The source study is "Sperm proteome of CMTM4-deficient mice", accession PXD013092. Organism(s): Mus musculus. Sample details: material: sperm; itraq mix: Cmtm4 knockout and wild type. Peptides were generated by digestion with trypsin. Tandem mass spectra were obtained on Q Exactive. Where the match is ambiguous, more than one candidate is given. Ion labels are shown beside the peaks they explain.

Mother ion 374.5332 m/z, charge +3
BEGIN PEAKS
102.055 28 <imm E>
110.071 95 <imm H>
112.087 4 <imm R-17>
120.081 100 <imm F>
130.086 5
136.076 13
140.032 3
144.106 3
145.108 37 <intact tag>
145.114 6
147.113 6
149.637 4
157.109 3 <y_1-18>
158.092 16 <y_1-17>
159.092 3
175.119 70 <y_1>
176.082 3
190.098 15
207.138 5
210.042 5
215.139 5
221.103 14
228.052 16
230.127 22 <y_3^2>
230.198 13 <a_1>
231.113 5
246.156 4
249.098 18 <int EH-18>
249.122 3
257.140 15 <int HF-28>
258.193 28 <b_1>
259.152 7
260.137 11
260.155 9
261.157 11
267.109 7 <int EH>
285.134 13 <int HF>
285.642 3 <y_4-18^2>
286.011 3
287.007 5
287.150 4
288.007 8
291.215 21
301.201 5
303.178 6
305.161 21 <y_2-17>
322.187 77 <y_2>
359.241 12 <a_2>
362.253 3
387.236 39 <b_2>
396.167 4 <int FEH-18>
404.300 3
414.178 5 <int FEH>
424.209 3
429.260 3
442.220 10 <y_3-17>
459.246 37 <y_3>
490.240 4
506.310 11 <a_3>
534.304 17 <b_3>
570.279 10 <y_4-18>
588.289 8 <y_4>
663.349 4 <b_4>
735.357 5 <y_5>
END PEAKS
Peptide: [+144.1021]-LEFEHFR
P(correct): 99%
Runners-up: n/a
PTMs: an iTRAQ 4-plex tag on the N-terminus; Calculated monoisotopic mass: 1120.5787 Da; Error: -0.9 ppm; Bonds covered: 6 of 6; Protein: Regulator of G-protein signaling 22 (Rgs22, G3UYX5); Taxon: Mus musculus; Observed mass: 1120.578 Da; Residues the ladder does not order: none